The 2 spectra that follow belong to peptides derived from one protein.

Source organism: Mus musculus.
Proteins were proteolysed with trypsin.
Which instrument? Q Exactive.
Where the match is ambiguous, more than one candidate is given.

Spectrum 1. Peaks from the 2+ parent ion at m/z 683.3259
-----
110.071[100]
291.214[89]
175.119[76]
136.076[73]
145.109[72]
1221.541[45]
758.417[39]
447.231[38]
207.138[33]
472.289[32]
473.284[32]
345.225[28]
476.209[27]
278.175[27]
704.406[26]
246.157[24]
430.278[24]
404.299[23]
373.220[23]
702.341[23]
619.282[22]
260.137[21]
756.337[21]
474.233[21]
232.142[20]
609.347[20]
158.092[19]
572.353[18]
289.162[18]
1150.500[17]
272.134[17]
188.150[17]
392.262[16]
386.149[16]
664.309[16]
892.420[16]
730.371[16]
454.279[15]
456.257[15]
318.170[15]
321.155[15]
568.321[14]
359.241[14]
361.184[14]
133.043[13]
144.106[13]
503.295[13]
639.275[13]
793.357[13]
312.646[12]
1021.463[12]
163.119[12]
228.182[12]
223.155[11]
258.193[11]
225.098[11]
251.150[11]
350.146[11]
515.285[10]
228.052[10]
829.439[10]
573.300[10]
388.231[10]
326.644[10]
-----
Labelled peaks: 175.12 -> y1; 136.08 -> imm(Y); 145.11 -> cleaved tag; 702.34 -> b5; 474.23 -> b3; 158.09 -> y1-NH3; 1150.50 -> y8; 188.15 -> a1; 664.31 -> y4; 892.42 -> y6; 321.16 -> y2-NH3; 793.36 -> y5; 1021.46 -> y7; 573.30 -> b4
Possible identities:
#1 (+144.10)-AEEVEYYYR - firm, 99%

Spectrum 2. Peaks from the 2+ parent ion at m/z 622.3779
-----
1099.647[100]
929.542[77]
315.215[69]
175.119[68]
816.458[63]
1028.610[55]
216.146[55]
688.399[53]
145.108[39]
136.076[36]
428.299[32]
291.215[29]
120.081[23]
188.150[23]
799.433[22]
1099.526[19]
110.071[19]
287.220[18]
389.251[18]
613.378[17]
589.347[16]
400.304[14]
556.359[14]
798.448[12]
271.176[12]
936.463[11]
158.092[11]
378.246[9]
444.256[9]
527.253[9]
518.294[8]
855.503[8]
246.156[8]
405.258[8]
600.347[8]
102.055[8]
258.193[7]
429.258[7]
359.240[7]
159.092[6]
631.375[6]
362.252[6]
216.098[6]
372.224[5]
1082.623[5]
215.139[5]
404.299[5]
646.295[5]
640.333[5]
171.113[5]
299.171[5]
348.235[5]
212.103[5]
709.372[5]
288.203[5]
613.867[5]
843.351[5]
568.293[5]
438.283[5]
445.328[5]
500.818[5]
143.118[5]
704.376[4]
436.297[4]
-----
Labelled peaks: 929.54 -> y8; 315.22 -> b2; 175.12 -> y1; 816.46 -> y7; 1028.61 -> y9; 216.15 -> b1; 688.40 -> y6; 145.11 -> cleaved tag; 428.30 -> b3; 188.15 -> a1; 799.43 -> y7-NH3; 287.22 -> a2; 389.25 -> y3; 613.38 -> b5; 400.30 -> a3; 556.36 -> b4; 798.45 -> y7-H2O; 271.18 -> y2-NH3; 158.09 -> y1-NH3; 518.29 -> y4; 855.50 -> b7; 102.06 -> imm(E); 631.38 -> y5; 372.22 -> y3-NH3; 215.14 -> internal TL; 171.11 -> internal GL; 299.17 -> internal IQG; 288.20 -> y2; 613.87 -> parent-NH3^2; 143.12 -> internal GL-CO
Possible identities:
#1 (+144.10)-AVIQGLETLR - firm, 99%

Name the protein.
Kinesin light chain 2 (Klc2, O88448).

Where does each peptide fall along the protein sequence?
AVIQGLETLR (23-32), AEEVEYYYR (339-347).

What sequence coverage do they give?
19 of 599 residues (3%).